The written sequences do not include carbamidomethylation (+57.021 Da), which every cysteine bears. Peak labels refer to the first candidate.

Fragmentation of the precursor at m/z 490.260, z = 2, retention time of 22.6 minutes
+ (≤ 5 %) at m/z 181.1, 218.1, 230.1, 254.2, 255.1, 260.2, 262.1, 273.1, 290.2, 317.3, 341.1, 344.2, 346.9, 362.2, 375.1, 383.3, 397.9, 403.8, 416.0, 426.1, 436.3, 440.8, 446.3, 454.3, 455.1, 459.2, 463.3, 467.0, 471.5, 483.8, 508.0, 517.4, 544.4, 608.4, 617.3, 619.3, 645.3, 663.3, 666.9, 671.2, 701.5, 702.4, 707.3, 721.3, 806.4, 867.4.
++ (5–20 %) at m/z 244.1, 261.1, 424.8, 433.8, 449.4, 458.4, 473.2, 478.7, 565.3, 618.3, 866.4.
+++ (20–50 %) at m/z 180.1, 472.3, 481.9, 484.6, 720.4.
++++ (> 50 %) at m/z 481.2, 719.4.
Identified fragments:
218.1  y2
244.1  b2-NH3
261.1  b2
317.3  y3
344.2  b3-H2O
362.2  b3
433.8  y8++
446.3  y4
463.3  b4
481.2  precursor-H2O++
517.4  y5
618.3  y6
619.3  y6 13C
645.3  b6-H2O
663.3  b6
701.5  y7-H2O
719.4  y7
720.4  y7 13C
866.4  y8
867.4  y8 13C
Best candidate: IM[Oxidation]TTAEVAK [very high, 99%]
Modifications: oxidation on M2
Intensity explained: 56%
Bonds covered: 7 of 8
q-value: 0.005
From protein: Riboflavin synthase (ribC, P0AFU8)
Order taken from the database: A8-K9

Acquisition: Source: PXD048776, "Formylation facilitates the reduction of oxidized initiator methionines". Material from Escherichia coli was analysed. The study asks how formylation or acetylation of initiator methionines affects their oxidation and their enzymatic reduction by methionine sulfoxide reductases. These two runs appear to be in vitro assays of a formylated MobB N-terminal substrate reduced by MsrA or by MsrB. Experimental condition: method: C18 nanoLC, Orbitrap Fusion Lumos, positive mode, DDA CID. Protease: trypsin. Dissociation method: CID. MS2 resolution: low (0.5 m/z tolerance).